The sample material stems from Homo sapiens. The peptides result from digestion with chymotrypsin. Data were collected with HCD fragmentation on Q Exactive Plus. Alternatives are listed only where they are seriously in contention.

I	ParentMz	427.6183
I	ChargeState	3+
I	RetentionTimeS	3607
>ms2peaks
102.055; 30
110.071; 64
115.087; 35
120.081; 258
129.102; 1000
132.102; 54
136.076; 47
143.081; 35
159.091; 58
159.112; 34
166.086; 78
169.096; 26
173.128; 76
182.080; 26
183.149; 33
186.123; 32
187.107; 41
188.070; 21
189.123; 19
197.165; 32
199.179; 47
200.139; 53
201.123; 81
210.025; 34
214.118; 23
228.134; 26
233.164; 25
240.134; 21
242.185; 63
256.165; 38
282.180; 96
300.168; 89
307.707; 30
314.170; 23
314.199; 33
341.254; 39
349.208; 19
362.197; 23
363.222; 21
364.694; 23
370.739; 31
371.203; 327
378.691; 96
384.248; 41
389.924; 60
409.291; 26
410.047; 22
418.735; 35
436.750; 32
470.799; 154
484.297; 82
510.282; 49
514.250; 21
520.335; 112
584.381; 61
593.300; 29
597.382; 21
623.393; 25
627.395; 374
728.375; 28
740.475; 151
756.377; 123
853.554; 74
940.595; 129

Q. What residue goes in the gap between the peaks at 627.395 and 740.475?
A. The observed gap, 113.080, agrees with the residue mass of leucine or isoleucine (L/I), 113.084.

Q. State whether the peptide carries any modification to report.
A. Modifications to report: none.

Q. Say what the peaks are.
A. y6 (627.40), y9++ (470.80), y7 (740.48), y9 (940.60), y10++ (520.34), y8 (853.55), b2 (242.19), y11++ (584.38), y11+++ (389.92), y1 (132.10), b3 (341.25), y3++ (159.11), y6++ (314.20), y7++ (370.74), y2 (189.12)

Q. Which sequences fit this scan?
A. LKVSIIPRGKGL - 99%